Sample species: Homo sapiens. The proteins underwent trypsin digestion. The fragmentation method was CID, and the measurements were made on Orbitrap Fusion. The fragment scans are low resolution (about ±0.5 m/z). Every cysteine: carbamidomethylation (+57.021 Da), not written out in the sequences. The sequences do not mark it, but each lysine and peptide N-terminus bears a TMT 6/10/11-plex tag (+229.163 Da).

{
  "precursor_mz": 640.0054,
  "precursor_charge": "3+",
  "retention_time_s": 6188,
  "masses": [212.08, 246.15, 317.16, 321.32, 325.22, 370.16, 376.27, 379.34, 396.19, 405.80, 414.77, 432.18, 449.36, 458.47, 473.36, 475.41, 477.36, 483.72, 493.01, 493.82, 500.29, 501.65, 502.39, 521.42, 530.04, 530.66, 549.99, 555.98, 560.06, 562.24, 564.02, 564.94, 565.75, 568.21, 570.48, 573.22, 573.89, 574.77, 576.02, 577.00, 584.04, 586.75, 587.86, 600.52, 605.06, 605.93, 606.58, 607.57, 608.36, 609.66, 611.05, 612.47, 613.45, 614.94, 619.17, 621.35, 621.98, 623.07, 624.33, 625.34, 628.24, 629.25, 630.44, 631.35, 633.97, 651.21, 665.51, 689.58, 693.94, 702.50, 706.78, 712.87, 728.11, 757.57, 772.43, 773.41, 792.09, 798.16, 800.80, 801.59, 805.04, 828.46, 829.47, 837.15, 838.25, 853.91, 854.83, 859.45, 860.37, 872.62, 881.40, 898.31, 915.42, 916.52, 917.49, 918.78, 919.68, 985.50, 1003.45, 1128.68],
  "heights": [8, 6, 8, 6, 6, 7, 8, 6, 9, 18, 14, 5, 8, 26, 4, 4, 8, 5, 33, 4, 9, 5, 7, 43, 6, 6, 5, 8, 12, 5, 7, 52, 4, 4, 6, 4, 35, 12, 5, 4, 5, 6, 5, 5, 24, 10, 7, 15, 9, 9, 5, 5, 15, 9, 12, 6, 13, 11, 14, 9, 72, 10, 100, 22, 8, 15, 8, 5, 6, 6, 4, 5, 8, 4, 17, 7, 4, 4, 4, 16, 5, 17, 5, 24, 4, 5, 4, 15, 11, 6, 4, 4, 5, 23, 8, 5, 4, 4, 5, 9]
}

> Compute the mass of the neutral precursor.
1916.994 Da; that is (m/z − 1.00728) times 3.

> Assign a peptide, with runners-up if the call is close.
- AAGALGSASSGSMPNLAAR	almost certain, 99%

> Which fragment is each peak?
630.44 is b(13)-H2O++, 564.94 is b(12)-H2O++, 521.42 is b(11)-H2O++, 573.89 is b(12)++, 493.01 is b(10)-H2O++, 458.47 is b(9)++, 837.15 is b(17)++, 916.52 is y(9)+, 828.46 is b(8)+, 772.43 is y(7)+, 801.59 is b(16)++, 859.45 is y(8)+, 613.45 is b(5)+, 414.77 is b(8)++, 624.33 is y(6)-NH3+, 860.37 is y(8)+ isotope, 500.29 is b(4)+, 917.49 is y(9)+ isotope, 317.16 is y(3)+, 773.41 is y(7)+ isotope, 246.15 is y(2)+, 829.47 is b(8)+ isotope, 1003.45 is y(10)+, 915.42 is b(9)+, 757.57 is b(7)+

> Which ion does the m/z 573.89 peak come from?
The peak at m/z 573.89 comes from b(12)++, that is, the first 12 residues (AAGALGSASSGS), charge 2+.

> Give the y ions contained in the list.
y2, y3, y7, y8, y9 and y10.

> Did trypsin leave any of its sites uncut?
None were missed.